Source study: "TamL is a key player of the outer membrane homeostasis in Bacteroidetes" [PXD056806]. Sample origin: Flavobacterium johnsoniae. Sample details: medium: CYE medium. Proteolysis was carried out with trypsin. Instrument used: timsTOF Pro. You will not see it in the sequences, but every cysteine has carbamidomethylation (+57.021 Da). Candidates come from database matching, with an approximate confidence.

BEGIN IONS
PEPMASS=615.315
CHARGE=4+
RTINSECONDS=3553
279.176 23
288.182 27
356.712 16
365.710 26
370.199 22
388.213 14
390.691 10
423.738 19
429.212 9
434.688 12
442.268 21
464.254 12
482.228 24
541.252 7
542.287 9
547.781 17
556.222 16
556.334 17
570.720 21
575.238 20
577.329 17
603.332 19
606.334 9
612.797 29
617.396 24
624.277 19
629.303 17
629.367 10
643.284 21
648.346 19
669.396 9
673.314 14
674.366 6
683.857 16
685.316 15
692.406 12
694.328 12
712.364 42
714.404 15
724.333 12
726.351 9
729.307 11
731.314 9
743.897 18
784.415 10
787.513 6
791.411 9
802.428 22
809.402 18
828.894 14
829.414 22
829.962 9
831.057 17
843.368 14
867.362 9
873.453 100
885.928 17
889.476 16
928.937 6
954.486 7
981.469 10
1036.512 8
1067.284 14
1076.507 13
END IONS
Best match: HIHTLAEAYGATVILHTDHCAK
Estimated confidence: 90%
Runners-up: nothing close
Chemical formula: C108H168N32O32S
Calculated mass: 2457.2223 Da
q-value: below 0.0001
Precursor neutral mass: 2457.231 Da
Fragment assignments: 731.314 = y6, 434.688 = y7^2, 981.469 = y8, 547.781 = y9^2, 928.937 = y17^2, 388.213 = b3, 802.428 = b7, 873.453 = b8, 1036.512 = b9, 482.228 = y8-H2O^2, 370.199 = b3-H2O, 784.415 = b7-H2O